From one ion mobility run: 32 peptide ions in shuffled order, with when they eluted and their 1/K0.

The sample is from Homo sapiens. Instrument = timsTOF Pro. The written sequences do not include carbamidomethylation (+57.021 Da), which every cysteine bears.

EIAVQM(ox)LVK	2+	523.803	27.6	0.848
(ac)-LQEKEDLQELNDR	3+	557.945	24.1	0.790
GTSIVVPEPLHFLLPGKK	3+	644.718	44.2	0.894
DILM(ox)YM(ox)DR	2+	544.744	23.9	0.867
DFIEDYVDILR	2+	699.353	54.0	0.993
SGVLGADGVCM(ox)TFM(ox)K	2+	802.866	29.0	1.021
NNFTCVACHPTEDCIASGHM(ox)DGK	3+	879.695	19.2	1.038
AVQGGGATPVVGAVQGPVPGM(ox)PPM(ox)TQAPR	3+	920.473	30.3	1.150
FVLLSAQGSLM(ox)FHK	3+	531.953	36.6	0.836
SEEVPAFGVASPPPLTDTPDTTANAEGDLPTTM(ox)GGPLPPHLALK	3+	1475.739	47.2	1.224
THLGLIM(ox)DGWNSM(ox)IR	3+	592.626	32.9	0.810
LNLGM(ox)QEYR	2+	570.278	19.3	0.881
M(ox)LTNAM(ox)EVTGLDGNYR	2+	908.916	26.8	1.069
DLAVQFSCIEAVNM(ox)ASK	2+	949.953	40.4	1.115
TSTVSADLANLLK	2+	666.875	42.8	0.972
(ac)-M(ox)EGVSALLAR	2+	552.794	39.0	0.915
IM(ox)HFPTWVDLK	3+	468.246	35.7	0.781
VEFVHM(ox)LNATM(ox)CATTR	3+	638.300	22.9	0.873
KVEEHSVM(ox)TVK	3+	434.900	7.7	0.758
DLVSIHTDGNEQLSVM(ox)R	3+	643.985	28.6	0.864
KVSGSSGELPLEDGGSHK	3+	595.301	12.9	0.873
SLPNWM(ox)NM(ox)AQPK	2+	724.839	23.2	0.979
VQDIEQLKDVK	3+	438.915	19.2	0.746
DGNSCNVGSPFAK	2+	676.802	19.9	0.922
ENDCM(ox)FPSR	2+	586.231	13.4	0.865
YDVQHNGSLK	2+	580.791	10.5	0.889
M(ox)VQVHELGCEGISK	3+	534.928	18.3	0.799
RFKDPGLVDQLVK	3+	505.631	26.7	0.825
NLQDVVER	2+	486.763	19.3	0.835
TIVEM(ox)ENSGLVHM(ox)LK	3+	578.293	23.7	0.871
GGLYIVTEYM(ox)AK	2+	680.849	33.0	0.997
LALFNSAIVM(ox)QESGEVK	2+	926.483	40.2	1.112